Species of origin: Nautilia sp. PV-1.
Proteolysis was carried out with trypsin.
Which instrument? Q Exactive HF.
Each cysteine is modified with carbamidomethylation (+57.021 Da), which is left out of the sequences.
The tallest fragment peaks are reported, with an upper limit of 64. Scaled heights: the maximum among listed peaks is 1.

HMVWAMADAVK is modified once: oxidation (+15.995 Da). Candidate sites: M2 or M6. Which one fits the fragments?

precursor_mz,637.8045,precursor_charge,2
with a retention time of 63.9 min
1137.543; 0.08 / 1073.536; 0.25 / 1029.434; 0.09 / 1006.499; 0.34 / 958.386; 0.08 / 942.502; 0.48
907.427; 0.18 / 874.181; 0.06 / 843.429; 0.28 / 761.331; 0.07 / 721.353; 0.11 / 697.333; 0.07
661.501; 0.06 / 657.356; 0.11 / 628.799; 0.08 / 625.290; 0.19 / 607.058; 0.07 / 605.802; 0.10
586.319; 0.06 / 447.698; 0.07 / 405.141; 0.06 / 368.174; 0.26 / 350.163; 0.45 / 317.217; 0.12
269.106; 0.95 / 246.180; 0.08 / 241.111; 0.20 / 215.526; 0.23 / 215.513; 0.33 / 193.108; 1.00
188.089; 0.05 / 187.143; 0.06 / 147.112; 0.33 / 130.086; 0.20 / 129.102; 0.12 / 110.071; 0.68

The modification is placed on M6, which gives HMVWAM(+15.99)ADAVK. b2 at 269.106, b3 at 368.174 and y9 at 1006.499 can be explained by M6 but not by M2.

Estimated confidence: near certain
Peak assignments: 147.112: y1, 246.180: y2, 317.217: y3, 721.353: y7, 907.427: y8, 1006.499: y9, 1137.543: y10, 269.106: b2, 368.174: b3, 625.290: b5, 958.386: b8, 1029.434: b9, 129.102: y1-H2O, 130.086: y1-NH3, 586.319: y6-CH4SO, 657.356: y7-CH4SO, 843.429: y8-CH4SO, 942.502: y9-CH4SO, 1073.536: y10-CH4SO, 350.163: b3-H2O, 241.111: a2, 605.802: parent-CH4SO++, 628.799: parent-H2O++, 405.141: internal-AM(+15.99)AD, 110.071: immonium H